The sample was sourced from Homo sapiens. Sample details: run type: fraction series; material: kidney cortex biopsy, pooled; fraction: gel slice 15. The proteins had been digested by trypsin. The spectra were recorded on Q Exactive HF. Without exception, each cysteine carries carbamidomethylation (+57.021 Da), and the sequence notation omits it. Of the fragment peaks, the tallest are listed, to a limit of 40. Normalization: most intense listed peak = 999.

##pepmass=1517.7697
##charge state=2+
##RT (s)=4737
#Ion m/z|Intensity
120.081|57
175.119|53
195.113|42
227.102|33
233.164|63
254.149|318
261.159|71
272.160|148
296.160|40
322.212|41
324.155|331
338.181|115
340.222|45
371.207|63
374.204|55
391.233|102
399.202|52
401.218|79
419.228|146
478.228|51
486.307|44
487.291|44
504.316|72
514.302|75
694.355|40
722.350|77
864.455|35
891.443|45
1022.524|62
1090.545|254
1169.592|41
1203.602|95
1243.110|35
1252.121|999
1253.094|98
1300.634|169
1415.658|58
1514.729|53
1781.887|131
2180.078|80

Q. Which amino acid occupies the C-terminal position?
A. It is arginine (R).

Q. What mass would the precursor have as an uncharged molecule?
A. Computed: 3033.525 Da. Method: (m/z − 1.00728) × 2.

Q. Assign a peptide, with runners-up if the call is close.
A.
#1 GTLFLPPEPGPFPGIVDMFGTGGGLLEYR: 0.99

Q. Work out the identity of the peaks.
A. 120.081 [imm. F], 175.119 [y1], 195.113 [PP internal], 227.102 [PE internal], 233.164 [LF-CO internal], 254.149 [b3-H2O], 261.159 [LF internal], 272.160 [b3], 324.155 [PPE internal], 338.181 [y2], 391.233 [a4], 399.202 [PGPF internal], 401.218 [b4-H2O], 419.228 [b4], 478.228 [PPEPG internal], 514.302 [b5-H2O], 864.455 [y8], 891.443 [y17++], 1022.524 [y10], 1090.545 [y21++], 1169.592 [y11], 1203.602 [y23++], 1243.110 [y24-H2O++], 1252.121 [y24++], 1300.634 [y12], 1415.658 [y13], 1514.729 [y14], 1781.887 [y17], 2180.078 [y21]

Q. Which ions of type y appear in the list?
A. y1, y2, y8, y10, y11, y12, y13, y14, y17, y21, y23 and y24.

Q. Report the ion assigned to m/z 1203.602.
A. The ion observed at m/z 1203.602 is y23++. It represents the last 23 residues (PEPGPFPGIVDMFGTGGGLLEYR), charge 2+.